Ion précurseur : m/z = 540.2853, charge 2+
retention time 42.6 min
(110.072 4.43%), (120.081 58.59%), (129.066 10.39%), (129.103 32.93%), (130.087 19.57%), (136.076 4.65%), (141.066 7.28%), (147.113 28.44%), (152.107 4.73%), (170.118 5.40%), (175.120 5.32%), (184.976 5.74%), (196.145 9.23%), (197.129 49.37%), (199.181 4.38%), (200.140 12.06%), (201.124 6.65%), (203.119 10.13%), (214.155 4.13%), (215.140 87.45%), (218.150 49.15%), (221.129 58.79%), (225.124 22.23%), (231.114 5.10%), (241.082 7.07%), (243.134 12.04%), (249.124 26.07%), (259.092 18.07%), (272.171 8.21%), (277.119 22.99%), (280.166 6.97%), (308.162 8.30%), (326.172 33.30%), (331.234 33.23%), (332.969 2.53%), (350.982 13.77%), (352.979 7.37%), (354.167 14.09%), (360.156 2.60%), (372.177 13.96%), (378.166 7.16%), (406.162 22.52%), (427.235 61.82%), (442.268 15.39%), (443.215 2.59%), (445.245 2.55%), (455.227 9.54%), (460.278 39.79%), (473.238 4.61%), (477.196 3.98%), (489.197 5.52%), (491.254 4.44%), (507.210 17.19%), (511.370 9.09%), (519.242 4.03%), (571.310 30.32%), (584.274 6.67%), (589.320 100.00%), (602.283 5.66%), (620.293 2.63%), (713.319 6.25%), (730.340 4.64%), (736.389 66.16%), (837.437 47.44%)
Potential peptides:
- Q[Deamidated]LTFEEIAK: 0.99
Elemental formula: C49H78N10O17
Theoretical neutral mass: 1078.5546 Da
Precursor error: +1.3 ppm
Taxon: Homo sapiens
Measured neutral mass: 1078.556 Da
Residues the ladder does not order: Q1-L2
Ion assignments: 120.081 Imm-F, 129.103 y1-H2O+, 130.087 y1-NH3+, 147.113 y1+, 200.140 y2-H2O+, 201.124 y2-NH3+, 215.140 a2+, 218.150 y2+, 221.129 internal TF-CO, 225.124 b2-H2O+, 231.114 internal TF-H2O, 241.082 internal EE-H2O, 243.134 b2+, 249.124 internal TF, 259.092 internal EE, 277.119 internal FE, 326.172 b3-H2O+, 331.234 y3+, 354.167 internal EEI-H2O, 360.156 internal TFE-H2O, 372.177 internal EEI, 378.166 internal TFE, 406.162 internal FEE, 442.268 y4-H2O+, 443.215 internal EEIA, 460.278 y4+, 473.238 b4-H2O+, 491.254 b4+, 507.210 internal TFEE, 519.242 internal FEEI, 571.310 y5-H2O+, 589.320 y5+, 602.283 b5-H2O+, 620.293 b5+, 736.389 y6+, 837.437 y7+

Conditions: Species sampled: Homo sapiens. Enzyme used for proteolysis: trypsin. Fragmentation used: HCD.